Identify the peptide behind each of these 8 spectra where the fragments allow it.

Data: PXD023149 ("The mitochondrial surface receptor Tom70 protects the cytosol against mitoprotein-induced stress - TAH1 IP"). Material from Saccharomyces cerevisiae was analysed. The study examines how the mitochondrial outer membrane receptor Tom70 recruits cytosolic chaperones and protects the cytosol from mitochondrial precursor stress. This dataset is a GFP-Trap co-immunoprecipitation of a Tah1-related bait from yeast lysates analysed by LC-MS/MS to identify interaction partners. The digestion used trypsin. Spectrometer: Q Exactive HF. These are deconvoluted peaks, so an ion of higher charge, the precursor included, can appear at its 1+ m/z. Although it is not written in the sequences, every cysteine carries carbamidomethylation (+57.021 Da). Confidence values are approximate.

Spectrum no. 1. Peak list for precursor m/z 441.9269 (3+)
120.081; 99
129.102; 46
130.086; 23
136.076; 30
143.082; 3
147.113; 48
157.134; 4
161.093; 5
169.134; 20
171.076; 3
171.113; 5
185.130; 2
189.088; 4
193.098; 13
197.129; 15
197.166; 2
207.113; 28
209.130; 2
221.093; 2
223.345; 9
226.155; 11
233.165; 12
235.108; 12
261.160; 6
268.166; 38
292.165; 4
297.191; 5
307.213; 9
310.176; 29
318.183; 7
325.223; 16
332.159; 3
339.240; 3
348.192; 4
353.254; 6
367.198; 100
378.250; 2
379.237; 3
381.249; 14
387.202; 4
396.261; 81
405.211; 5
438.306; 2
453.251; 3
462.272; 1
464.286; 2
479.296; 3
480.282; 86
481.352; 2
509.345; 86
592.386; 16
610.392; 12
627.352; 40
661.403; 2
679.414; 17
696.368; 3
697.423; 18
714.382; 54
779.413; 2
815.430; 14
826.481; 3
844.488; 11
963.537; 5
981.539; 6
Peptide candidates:
* KPVALTSFLGYK [99%]
Theoretical neutral mass: 1322.7598 Da | Precursor mass error: -0.7 ppm | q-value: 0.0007 | From protein: Large ribosomal subunit protein uL3 (RPL3, P14126) | Organism: Saccharomyces cerevisiae
Peak labels: 147.113 y1, 310.176 y2, 367.198 y3, 480.282 y4, 627.352 y5, 714.382 y6, 815.430 y7, 226.155 b2, 325.223 b3, 396.261 b4, 509.345 b5, 610.392 b6, 697.423 b7, 844.488 b8, 479.296 b9 2+, 129.102 y1-H2O, 130.086 y1-NH3, 292.165 y2-H2O, 462.272 y4-H2O, 696.368 y6-H2O, 981.539 y9-H2O, 209.130 b2-NH3, 307.213 b3-H2O, 378.250 b4-H2O, 379.237 b4-NH3, 592.386 b6-H2O, 679.414 b7-H2O, 826.481 b8-H2O, 481.352 a5, 157.134 internal AL-CO, 161.093 internal TS-CO, 169.134 internal PV-CO, 171.076 internal TS-H2O, 171.113 internal VA, 185.130 internal AL, 189.088 internal TS, 193.098 internal GY-CO, 197.129 internal PV, 207.113 internal SF-CO, 221.093 internal GY, 233.165 internal FL-CO, 235.108 internal SF, 261.160 internal FL, 268.166 internal PVA, 318.183 internal FLG, 348.192 internal SFL, 381.249 internal PVAL, 405.211 internal SFLG, 120.081 Imm-F, 136.076 Imm-Y

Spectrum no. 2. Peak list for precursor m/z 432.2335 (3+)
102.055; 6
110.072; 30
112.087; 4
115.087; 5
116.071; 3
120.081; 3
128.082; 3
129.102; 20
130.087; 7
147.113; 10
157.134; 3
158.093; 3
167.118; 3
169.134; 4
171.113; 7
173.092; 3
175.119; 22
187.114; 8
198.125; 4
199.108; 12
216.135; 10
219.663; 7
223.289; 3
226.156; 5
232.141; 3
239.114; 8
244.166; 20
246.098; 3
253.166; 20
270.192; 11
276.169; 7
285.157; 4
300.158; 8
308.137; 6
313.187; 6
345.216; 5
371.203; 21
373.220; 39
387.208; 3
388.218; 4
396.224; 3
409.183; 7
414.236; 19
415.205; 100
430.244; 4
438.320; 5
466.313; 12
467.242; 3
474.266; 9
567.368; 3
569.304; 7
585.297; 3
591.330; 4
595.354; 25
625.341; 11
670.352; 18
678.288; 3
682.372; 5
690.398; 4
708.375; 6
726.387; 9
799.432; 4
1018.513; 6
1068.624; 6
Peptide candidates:
* [+43.0058]-TRNPLTHSTPK [80%]
Peak labels: 147.113 y1, 244.166 y2, 345.216 y3, 569.304 y5, 285.157 y5 2+, 670.352 y6, 415.205 b3, 625.341 b5, 726.387 b6, 129.102 y1-H2O, 130.087 y1-NH3, 226.156 y2-H2O, 414.236 y4-H2O, 708.375 b6-H2O, 387.208 a3, 110.072 Imm-H, 112.087 Imm-R-NH3

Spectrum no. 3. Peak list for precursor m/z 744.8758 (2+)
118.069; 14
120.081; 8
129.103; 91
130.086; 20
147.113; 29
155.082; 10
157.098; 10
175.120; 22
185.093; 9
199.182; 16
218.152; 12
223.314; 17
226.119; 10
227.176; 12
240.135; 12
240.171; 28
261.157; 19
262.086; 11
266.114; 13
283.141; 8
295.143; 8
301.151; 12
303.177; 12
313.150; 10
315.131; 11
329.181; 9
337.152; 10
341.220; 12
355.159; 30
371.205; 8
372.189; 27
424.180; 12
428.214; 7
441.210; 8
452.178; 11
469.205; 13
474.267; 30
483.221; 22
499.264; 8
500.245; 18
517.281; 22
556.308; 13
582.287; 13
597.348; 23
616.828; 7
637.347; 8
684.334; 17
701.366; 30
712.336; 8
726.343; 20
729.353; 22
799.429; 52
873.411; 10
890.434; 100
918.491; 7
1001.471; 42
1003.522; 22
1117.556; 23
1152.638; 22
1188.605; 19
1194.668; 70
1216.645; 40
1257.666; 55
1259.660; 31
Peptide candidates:
* [+43.0058]-KEANLFPEQQNK [90%]
Theoretical neutral mass: 1487.7369 Da | Precursor mass error: +0.1 ppm | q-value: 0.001 | From protein: Large ribosomal subunit protein eL6A (RPL6A, Q02326) | Organism: Saccharomyces cerevisiae
Peak labels: 147.113 y1, 261.157 y2, 890.434 y7, 1003.522 y8, 1117.556 y9, 1188.605 y10, 301.151 b2, 372.189 b3, 129.103 y1-H2O, 130.086 y1-NH3, 371.205 y3-H2O, 499.264 y4-H2O, 500.245 y4-NH3, 726.343 y6-NH3, 873.411 y7-NH3, 283.141 b2-H2O, 355.159 b3-NH3, 469.205 b4-NH3, 582.287 b5-NH3, 729.353 b6-NH3, 315.131 internal EAN, 428.214 internal EANL, 483.221 internal PEQQ, 120.081 Imm-F

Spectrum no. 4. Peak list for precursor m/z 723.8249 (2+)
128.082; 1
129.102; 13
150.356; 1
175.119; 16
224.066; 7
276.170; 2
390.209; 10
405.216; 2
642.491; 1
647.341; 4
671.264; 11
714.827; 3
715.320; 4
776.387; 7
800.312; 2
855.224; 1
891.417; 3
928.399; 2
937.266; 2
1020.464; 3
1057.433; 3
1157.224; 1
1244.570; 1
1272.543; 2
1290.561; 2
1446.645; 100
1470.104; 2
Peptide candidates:
* FKEEDEKESQR with a sodium ion in place of a proton (+21.982 Da); the site is not settled [90%]
Peak labels: 175.119 y1, 390.209 y3, 647.341 y5, 776.387 y6, 891.417 y7, 276.170 b2, 405.216 b3, 671.264 b5, 800.312 b6, 928.399 b7, 1057.433 b8, 1272.543 b10, 714.827 precursor-H2O 2+, 715.320 precursor-NH3 2+, 1446.645 precursor

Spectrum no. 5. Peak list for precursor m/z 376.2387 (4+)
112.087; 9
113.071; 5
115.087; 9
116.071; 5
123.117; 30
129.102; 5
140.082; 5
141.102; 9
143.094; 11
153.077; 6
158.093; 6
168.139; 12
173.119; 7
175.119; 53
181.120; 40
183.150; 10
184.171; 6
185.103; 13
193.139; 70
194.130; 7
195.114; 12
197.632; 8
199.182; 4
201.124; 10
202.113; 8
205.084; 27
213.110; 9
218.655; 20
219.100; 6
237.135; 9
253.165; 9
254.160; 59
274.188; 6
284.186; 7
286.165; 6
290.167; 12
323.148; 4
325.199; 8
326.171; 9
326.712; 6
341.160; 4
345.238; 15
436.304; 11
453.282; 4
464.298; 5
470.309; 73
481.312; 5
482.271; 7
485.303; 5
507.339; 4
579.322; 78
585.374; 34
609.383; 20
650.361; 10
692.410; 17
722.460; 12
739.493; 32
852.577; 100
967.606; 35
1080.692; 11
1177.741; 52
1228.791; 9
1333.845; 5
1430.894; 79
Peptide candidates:
* APRPLDLLRPVVR [99%]
Theoretical neutral mass: 1500.9253 Da | Precursor mass error: +0.3 ppm | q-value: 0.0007
Peak labels: 175.119 y1, 274.188 y2, 470.309 y4, 739.493 y6, 852.577 y7, 967.606 y8, 1080.692 y9, 1177.741 y10, 1333.845 y11, 1430.894 y12, 325.199 b3, 650.361 b6, 158.093 y1-NH3, 453.282 y4-NH3, 609.383 y5-NH3, 141.102 a2, 254.160 internal PR, 326.171 internal PLD, 464.298 internal PRPL, 482.271 internal RPLD, 579.322 internal PRPLD, 692.410 internal PRPLDL, 112.087 Imm-R-NH3

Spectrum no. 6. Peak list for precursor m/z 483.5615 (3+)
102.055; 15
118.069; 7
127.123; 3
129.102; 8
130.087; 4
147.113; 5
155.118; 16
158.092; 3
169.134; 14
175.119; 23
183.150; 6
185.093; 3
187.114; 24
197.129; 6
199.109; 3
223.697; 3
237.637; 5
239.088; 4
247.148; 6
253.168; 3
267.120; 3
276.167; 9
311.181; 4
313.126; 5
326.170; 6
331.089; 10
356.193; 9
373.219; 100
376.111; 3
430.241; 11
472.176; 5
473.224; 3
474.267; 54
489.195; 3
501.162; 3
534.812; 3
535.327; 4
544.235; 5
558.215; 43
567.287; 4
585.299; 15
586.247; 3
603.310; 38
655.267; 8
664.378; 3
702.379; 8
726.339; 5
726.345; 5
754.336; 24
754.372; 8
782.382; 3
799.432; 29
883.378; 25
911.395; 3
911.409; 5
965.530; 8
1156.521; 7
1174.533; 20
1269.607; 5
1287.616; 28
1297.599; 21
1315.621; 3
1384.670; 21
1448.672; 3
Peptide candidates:
* [+43.0058]-EVNAPEYENVNK [25%]
Peak labels: 147.113 y1, 474.267 y4, 237.637 y4 2+, 603.310 y5, 129.102 y1-H2O, 130.087 y1-NH3, 585.299 y5-H2O, 1448.672 precursor, 102.055 Imm-E

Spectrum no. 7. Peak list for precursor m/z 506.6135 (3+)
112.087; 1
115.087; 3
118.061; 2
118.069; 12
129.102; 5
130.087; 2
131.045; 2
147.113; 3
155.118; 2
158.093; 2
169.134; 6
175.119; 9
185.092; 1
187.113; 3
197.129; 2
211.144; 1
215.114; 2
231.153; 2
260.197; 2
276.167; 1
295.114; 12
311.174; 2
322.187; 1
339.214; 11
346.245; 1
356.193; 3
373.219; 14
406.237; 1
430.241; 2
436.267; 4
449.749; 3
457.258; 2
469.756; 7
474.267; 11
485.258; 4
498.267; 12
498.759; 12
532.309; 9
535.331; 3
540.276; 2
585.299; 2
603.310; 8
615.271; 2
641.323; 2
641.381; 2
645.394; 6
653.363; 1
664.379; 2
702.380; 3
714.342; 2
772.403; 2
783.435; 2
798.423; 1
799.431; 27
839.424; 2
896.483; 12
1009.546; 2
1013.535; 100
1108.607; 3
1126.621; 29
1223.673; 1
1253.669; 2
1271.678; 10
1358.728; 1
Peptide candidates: unknown

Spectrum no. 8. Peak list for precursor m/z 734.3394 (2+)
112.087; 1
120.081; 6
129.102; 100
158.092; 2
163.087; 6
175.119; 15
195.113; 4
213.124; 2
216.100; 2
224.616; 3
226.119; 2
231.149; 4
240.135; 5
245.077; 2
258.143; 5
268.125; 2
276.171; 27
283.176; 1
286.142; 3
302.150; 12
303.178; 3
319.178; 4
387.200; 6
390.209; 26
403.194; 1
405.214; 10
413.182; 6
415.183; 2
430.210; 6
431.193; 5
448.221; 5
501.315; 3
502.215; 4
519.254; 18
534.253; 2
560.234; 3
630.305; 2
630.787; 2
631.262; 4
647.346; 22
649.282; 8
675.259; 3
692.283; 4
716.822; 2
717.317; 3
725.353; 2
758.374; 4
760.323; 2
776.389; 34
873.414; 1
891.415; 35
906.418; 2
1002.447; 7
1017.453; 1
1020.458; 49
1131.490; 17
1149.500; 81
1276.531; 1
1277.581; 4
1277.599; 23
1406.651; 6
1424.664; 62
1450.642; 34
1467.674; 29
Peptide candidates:
* [+43.0058]-FKEEDEKESQR [90%]
Theoretical neutral mass: 1466.6638 Da | Precursor mass error: +0.3 ppm | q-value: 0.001
Peak labels: 175.119 y1, 303.178 y2, 390.209 y3, 519.254 y4, 647.346 y5, 776.389 y6, 891.415 y7, 1020.458 y8, 1149.500 y9, 1277.599 y10, 319.178 b2, 448.221 b3, 692.283 b5, 158.092 y1-NH3, 758.374 y6-H2O, 873.414 y7-H2O, 1002.447 y8-H2O, 502.215 y8-NH3 2+, 1131.490 y9-H2O, 630.305 y10-H2O 2+, 630.787 y10-NH3 2+, 302.150 b2-NH3, 430.210 b3-H2O, 431.193 b3-NH3, 560.234 b4-NH3, 675.259 b5-NH3, 1276.531 b10-NH3, 163.087 a1, 1467.674 precursor, 216.100 internal SQ, 240.135 internal KE-H2O, 245.077 internal ED, 258.143 internal KE, 112.087 Imm-R-NH3, 120.081 Imm-F